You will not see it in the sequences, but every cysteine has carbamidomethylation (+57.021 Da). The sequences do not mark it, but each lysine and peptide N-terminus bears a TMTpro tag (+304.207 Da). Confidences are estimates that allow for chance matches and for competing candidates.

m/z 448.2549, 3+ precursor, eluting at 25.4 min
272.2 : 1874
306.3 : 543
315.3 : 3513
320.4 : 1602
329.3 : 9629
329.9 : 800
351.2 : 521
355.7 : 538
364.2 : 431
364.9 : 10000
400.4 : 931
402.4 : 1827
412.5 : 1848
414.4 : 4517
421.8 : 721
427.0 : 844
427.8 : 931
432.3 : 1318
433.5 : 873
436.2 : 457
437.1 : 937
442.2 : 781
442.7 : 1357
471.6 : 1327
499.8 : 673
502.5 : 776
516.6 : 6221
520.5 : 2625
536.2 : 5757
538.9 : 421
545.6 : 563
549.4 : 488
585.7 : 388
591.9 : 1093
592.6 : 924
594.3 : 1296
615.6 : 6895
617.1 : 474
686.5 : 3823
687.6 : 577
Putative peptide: AGSHAVNGVAR
Match confidence: 99%
PTMs: only the fixed ones; Chemical formula: C50[13C]7H96N18[15N]2O17; Theoretical neutral mass: 1341.7438 Da; Precursor error: -0.7 ppm; Explained intensity: 64%; Backbone bonds with an ion: 6 of 10; Precursor neutral mass: 1341.743 Da; Termini: one end was not made by the enzyme; Residues the ladder does not order: A1-S3, G8-V9, A10-R11
Identified fragments:
b5^2+: 364.9
b4^2+: 329.3
y6: 615.6
y5: 516.6
b6^2+: 414.4
y7: 686.5
b3: 520.5
y8^2+: 412.5
y4: 402.4
parent-H2O^3+: 442.7
b7^2+: 471.6
b3-H2O: 502.5
y7 iso1: 687.6
b9^2+: 549.4

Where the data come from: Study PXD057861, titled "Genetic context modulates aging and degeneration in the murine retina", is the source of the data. The sample material stems from Mus musculus. Proteomics part of a multi-omics study of retinal aging across nine genetically diverse mouse strains (C57BL/6J, 129S1/SvImJ, NZO/HlLtJ, WSB/EiJ, CAST/EiJ, PWK/PhJ, NOD/ShiLtJ, A/J, BALB/cJ) at 4, 12 and 18+ months in both sexes. Retinal samples were randomized into TMTpro 16-plex multiplexes with a pooled carrier channel, so each run mixes strains and ages. Recorded for this sample: material: retina; mixed conditions: nine mouse strains at 4, 12 and 18 months, both sexes, plus pooled carrier channel. Cleaved with trypsin. Instrument: Orbitrap Eclipse; fragmentation: CID. Low-resolution MS/MS; allow 0.5 m/z on fragment masses.